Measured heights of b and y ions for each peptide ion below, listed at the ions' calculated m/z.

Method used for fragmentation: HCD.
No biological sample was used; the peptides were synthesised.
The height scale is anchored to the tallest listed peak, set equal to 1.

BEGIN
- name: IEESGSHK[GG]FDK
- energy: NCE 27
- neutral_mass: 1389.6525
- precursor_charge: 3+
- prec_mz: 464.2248
"mass/charge","rel_int","Ion"
"147.113","0.080","y1"
"243.134","0.210","b2"
"262.140","0.050","y2"
"394.706","0.030","y5^2"
"409.208","0.060","y3"
"438.222","0.030","y6^2"
"466.733","0.090","y7^2"
"510.249","0.350","y8^2"
"574.770","0.710","y9^2"
"639.291","1.000","y10^2"
"651.346","0.100","y4"
"740.321","0.010","b7"
"788.405","0.060","y5"
"875.437","0.030","y6"
"932.458","0.060","y7"
"1019.490","0.080","y8"
END

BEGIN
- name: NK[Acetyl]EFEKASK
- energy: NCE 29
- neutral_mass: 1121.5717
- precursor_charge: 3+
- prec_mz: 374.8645
"mass/charge","rel_int","Ion"
"147.113","0.560","y1"
"217.142","0.200","y4^2"
"234.145","0.760","y2"
"281.663","0.030","y5^2"
"285.156","0.370","b2"
"305.182","1.000","y3"
"355.198","0.930","y6^2"
"414.198","0.180","b3"
"419.719","0.260","y7^2"
"433.277","0.490","y4"
"504.772","0.420","y8^2"
"561.267","0.030","b4"
"562.320","0.410","y5"
"709.388","0.400","y6"
"838.430","0.130","y7"
END

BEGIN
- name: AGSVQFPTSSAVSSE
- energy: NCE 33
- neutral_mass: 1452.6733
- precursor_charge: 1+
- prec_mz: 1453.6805
"mass/charge","rel_int","Ion"
"129.066","0.042","b2"
"148.060","0.042","y1"
"216.098","0.236","b3"
"235.092","0.097","y2"
"315.166","0.556","b4"
"322.124","0.181","y3"
"421.193","0.083","y4"
"443.225","0.444","b5"
"579.262","0.056","y6"
"590.293","0.694","b6"
"666.294","0.111","y7"
"687.346","0.083","b7"
"788.394","0.069","b8"
"864.395","1.000","y9"
"875.426","0.097","b9"
"962.458","0.056","b10"
"1011.463","0.278","y10"
"1033.495","0.069","b11"
"1132.563","0.042","b12"
END

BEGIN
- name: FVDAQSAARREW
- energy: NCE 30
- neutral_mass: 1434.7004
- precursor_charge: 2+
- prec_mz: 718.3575
"mass/charge","rel_int","Ion"
"205.097","0.110","y1"
"247.144","0.090","b2"
"334.140","0.010","y2"
"362.171","0.110","b3"
"433.208","0.030","b4"
"490.241","0.030","y3"
"502.257","0.030","y8^2"
"537.776","1.000","y9^2"
"551.791","0.080","b10^2"
"561.267","0.030","b5"
"595.289","0.060","y10^2"
"616.313","0.170","b11^2"
"644.823","0.020","y11^2"
"875.448","0.010","y7"
"946.474","0.030","b9"
"1003.507","0.020","y8"
"1189.571","0.010","y10"
END

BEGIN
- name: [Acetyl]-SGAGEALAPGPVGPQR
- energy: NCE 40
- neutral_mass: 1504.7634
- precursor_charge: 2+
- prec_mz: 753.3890
"mass/charge","rel_int","Ion"
"175.119","0.140","y1"
"187.071","0.220","b2"
"258.108","0.740","b3"
"315.130","0.430","b4"
"400.230","0.040","y3"
"404.227","0.010","y8^2"
"444.173","0.450","b5"
"457.252","0.130","y4"
"515.210","0.230","b6"
"556.320","0.010","y5"
"628.294","0.020","b7"
"653.373","0.080","y6"
"710.394","0.080","y7"
"807.447","1.000","y8"
"878.484","0.300","y9"
"991.568","0.160","y10"
"1062.605","0.100","y11"
"1248.670","0.020","y13"
END

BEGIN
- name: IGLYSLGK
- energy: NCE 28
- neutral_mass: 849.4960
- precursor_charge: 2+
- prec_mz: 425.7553
"mass/charge","rel_int","Ion"
"147.113","0.020","y1"
"171.113","0.160","b2"
"204.134","0.090","y2"
"284.197","0.040","b3"
"317.218","0.070","y3"
"340.703","0.030","y6^2"
"404.250","0.170","y4"
"534.292","0.020","b5"
"567.314","0.300","y5"
"680.398","0.250","y6"
"737.419","1.000","y7"
END

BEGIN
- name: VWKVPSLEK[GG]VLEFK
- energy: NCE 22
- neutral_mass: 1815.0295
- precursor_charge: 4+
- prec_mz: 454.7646
"mass/charge","rel_int","Ion"
"147.113","0.080","y1"
"268.658","0.050","y4^2"
"286.155","0.180","b2"
"294.181","0.290","y2"
"305.689","0.030","b5^2"
"349.205","0.040","b6^2"
"394.561","0.110","b9^3"
"405.747","0.030","b7^2"
"414.250","0.070","b3"
"423.224","0.280","y3"
"427.584","0.350","b10^3"
"435.247","0.070","y10^3"
"439.261","0.070","y6^2"
"465.278","0.050","b11^3"
"470.269","0.050","b8^2"
"503.782","0.110","y7^2"
"508.292","0.060","b12^3"
"510.968","0.190","y12^3"
"513.318","0.100","b4"
"536.308","0.700","y4"
"560.324","0.120","y8^2"
"572.994","1.000","y13^3"
"591.338","0.120","b9^2"
"603.840","0.060","y9^2"
"635.376","0.190","y5"
"652.366","0.190","y10^2"
"697.403","0.040","b6"
"701.901","0.100","y11^2"
END

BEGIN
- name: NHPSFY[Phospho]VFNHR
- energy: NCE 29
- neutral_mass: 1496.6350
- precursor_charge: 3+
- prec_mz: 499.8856
"mass/charge","rel_int","Ion"
"156.593","0.020","y2^2"
"175.119","0.160","y1"
"213.614","0.030","y3^2"
"252.109","0.630","b2"
"287.148","0.100","y4^2"
"312.178","0.140","y2"
"336.682","0.030","y5^2"
"426.221","0.290","y3"
"436.194","0.030","b4"
"531.732","0.140","y7^2"
"573.289","0.460","y4"
"583.262","0.120","b5"
"623.774","1.000","y9^2"
"672.358","0.160","y5"
"826.292","0.170","b6"
"915.387","0.100","y6"
"925.360","0.080","b7"
"1062.456","0.080","y7"
"1072.429","0.030","b8"
"1149.488","0.120","y8"
END

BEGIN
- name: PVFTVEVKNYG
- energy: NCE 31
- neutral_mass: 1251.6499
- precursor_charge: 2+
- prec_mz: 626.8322
"mass/charge","rel_int","Ion"
"197.128","1.000","b2"
"239.103","0.100","y2"
"290.658","0.010","y5^2"
"344.197","0.260","b3"
"353.146","0.070","y3"
"445.245","0.140","b4"
"481.241","0.420","y4"
"507.785","0.040","b9^2"
"544.313","0.050","b5"
"580.309","0.230","y5"
"673.356","0.190","b6"
"709.352","0.180","y6"
"772.424","0.070","b7"
"808.420","0.140","y7"
"900.519","0.040","b8"
"909.468","0.180","y8"
"1014.562","0.050","b9"
"1056.536","0.290","y9"
"1155.604","0.040","y10"
END

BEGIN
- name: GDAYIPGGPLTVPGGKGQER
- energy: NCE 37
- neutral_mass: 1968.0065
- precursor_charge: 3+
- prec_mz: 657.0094
"mass/charge","rel_int","Ion"
"173.056","0.030","b2"
"175.119","0.050","y1"
"244.093","0.270","b3"
"407.156","0.110","b4"
"414.720","0.090","y8^2"
"489.242","0.040","y4"
"520.240","0.020","b5"
"619.846","0.020","y12^2"
"648.357","0.020","y13^2"
"674.358","0.020","y6"
"676.868","0.020","y14^2"
"725.394","0.120","y15^2"
"731.379","0.060","y7"
"769.404","0.010","b17^2"
"781.936","0.010","y16^2"
"828.432","1.000","y8"
"927.501","0.180","y9"
"1028.548","0.160","y10"
"1141.632","0.030","y11"
"1238.642","0.010","b13"
"1352.728","0.040","y14"
END

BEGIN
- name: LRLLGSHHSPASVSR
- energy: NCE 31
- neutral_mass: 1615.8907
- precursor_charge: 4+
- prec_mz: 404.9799
"mass/charge","rel_int","Ion"
"175.119","0.120","y1"
"181.113","0.020","y3^2"
"224.629","0.010","y4^2"
"262.151","0.490","y2"
"270.192","0.050","b2"
"305.515","0.020","b8^3"
"308.674","0.030","y6^2"
"334.526","0.040","b9^3"
"361.219","0.270","y3"
"366.877","0.040","b10^3"
"383.277","0.070","b3"
"389.240","0.020","b7^2"
"390.556","0.010","b11^3"
"448.251","0.750","y4"
"457.770","0.270","b8^2"
"489.249","0.010","y9^2"
"496.361","0.020","b4"
"501.286","1.000","b9^2"
"519.289","0.160","y5"
"549.812","0.060","b10^2"
"553.382","0.040","b5"
"561.276","0.020","y11^2"
"585.331","0.100","b11^2"
"616.341","0.060","y6"
"628.847","0.020","b12^2"
"640.414","0.040","b6"
"703.373","0.030","y7"
"777.473","0.290","b7"
"840.432","0.020","y8"
"914.532","0.030","b8"
"1001.564","0.020","b9"
END